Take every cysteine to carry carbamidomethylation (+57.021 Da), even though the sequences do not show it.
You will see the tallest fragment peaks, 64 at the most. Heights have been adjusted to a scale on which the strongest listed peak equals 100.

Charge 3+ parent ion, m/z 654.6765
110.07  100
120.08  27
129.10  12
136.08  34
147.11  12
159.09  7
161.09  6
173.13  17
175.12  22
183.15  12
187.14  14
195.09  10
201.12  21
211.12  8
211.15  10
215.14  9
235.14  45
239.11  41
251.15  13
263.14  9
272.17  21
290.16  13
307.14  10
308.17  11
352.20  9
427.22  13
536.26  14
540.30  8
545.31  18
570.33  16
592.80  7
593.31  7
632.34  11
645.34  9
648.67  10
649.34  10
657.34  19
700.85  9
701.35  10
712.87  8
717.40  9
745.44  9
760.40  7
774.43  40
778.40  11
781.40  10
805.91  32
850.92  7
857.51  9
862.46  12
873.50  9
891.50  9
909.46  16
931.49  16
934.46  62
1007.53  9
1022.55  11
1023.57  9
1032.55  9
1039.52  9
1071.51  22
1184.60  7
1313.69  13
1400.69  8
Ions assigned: 110.07 is imm. H, 120.08 is imm. F, 175.12 is y1, 183.15 is internal LP-CO, 187.14 is internal TL-CO, 211.12 is a2, 211.15 is internal LP, 215.14 is internal TL, 239.11 is b2, 251.15 is internal LH, 352.20 is b3, 427.22 is internal PITD, 536.26 is y10^2, 540.30 is internal PITDL, 570.33 is y6, 592.80 is y11^2, 648.67 is precursor-H2O^3, 700.85 is y13^2, 701.35 is y13^2+i, 717.40 is y7, 760.40 is b7-H2O, 774.43 is y8, 778.40 is b7, 805.91 is y15^2, 862.46 is y16^2, 891.50 is b8, 934.46 is y9, 1071.51 is y10, 1184.60 is y11, 1400.69 is y13
Hits: {"HTLPITDLHCGFGGPLAR": "99%"}
Molecular formula: C87H136N26O24S
Matched intensity: 56%
Cleavages seen: 10 of 17
Source protein: WD repeat-containing protein 18 (WDR18, Q3SZD4)
Taxon: Bos taurus
Precursor neutral mass: 1961.008 Da
Stretches of unproven order: H1-T2, P4-I5, T6-D7, G13-A17

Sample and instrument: The sample was obtained from Bos taurus. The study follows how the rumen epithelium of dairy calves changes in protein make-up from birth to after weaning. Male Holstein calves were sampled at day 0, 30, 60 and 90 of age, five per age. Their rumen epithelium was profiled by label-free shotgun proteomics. The sample was digested using trypsin. The fragmentation method was HCD, and the measurements were made on Q Exactive HF.